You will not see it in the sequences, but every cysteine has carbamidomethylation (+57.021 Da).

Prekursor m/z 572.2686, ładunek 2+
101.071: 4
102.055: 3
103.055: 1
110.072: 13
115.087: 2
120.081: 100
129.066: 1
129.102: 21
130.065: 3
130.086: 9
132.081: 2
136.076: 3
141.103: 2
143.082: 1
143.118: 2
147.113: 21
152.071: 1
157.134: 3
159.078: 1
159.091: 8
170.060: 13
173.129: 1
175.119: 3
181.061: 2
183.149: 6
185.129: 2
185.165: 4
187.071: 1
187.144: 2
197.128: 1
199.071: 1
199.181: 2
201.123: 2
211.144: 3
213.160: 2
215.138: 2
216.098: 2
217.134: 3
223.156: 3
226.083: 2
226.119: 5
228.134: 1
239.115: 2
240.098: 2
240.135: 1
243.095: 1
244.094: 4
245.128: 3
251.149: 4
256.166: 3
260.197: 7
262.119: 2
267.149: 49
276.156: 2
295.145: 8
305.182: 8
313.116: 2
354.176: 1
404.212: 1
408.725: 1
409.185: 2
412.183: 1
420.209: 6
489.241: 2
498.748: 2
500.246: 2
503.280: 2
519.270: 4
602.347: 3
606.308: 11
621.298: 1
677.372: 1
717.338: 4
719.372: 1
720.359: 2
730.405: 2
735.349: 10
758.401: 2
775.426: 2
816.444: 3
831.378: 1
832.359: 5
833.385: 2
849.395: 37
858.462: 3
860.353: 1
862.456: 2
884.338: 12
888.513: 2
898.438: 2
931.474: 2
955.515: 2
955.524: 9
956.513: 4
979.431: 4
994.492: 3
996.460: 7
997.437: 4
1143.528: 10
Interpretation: FFNESVDSAK [0.99]
PTMs: none
Elemental formula: C51H74N12O18
Precursor error: -1.5 ppm
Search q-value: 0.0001
Protein match: Complex I assembly factor ACAD9, mitochondrial (acad9, Q1ED16)
Protein positions: 87-96
Organism: Danio rerio
Observed mass: 1142.523 Da
Fragment annotation:
ion	m/z
y1 +K	147.113
y3 +SA	305.182
y4 +D	420.209
y5 +V	519.270
y6 +S	606.308
y7 +E	735.349
y8 +N	849.395
y9 +F	996.460
b2 +FF	295.145
b3 +N	409.185
b9	997.437
y1-H2O	129.102
y1-NH3	130.086
y2-NH3	201.123
y7-H2O	717.338
y8-H2O	831.378
y8-NH3	832.359
b9-H2O	979.431
a2	267.149
prec	1143.528
int. SA	159.078
int. NE-CO	216.098
int. NE-H2O	226.083
int. NE	244.094
int. FN	262.119
immonium E	102.055
immonium F	120.081

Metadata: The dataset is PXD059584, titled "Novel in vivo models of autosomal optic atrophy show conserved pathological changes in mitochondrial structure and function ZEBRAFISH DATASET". Sample: Danio rerio. Sample details: material: larval heads. Proteolysis was carried out with trypsin. Instrument for these spectra: Q Exactive. Fragment peaks have been charge-reduced to 1+ wherever their charge could be determined.